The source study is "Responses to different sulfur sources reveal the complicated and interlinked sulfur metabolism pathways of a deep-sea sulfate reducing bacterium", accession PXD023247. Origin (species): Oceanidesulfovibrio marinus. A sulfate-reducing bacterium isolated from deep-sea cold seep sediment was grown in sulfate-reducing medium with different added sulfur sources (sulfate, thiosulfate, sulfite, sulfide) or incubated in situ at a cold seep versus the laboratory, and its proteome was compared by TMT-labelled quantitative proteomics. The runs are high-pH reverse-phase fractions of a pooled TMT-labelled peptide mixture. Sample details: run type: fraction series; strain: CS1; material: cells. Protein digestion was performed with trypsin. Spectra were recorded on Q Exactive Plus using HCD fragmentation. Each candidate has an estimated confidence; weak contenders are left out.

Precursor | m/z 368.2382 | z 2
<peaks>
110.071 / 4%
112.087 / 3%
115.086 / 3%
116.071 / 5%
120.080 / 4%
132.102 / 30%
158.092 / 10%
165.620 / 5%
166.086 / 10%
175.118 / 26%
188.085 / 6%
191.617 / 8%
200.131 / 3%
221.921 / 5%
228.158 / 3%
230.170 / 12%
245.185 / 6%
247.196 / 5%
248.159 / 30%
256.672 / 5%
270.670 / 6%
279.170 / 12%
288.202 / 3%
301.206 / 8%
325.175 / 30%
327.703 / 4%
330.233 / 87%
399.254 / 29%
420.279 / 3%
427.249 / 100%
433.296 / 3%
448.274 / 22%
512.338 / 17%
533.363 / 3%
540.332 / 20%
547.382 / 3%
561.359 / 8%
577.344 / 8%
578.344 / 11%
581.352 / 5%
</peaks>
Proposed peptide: not identified
Observed mass: 734.462 Da